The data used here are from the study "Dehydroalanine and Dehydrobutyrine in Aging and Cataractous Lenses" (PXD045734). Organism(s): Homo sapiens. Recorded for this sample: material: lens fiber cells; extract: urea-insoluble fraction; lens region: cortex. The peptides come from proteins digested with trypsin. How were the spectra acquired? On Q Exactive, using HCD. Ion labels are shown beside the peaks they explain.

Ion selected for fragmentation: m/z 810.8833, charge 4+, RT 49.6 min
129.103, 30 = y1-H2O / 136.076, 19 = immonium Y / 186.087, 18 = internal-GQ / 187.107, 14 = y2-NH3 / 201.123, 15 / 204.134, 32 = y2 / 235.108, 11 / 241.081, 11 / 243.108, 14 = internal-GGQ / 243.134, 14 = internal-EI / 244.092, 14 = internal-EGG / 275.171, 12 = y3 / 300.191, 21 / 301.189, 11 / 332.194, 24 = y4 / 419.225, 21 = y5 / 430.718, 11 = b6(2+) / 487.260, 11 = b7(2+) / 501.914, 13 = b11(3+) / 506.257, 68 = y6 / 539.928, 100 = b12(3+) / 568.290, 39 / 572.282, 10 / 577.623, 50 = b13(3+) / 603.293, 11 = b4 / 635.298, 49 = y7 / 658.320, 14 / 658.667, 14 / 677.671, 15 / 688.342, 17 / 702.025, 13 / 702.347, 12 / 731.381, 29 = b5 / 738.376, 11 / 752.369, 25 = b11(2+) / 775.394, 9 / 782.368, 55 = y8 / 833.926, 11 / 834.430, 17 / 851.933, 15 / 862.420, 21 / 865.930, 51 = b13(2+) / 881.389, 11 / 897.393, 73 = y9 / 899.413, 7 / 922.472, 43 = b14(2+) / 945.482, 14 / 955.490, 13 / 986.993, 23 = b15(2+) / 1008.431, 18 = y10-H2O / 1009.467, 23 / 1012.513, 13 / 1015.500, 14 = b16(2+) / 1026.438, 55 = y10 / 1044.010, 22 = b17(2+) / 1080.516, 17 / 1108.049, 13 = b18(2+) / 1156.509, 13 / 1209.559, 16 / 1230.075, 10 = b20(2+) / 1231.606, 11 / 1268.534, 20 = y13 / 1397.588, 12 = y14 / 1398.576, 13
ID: M[Oxidation]RLE[Carbamidomethyl]KEIETYHNLLEGGQEDFESSGAGK 40%; [Carbamidomethyl]-M[Oxidation]RLEKEIETYHNLLEGGQEDFESSGAGK 15%; M[Oxidation]RLEK[Carbamidomethyl]EIETYHNLLEGGQEDFESSGAGK 5%
These differ only in where the modification sits.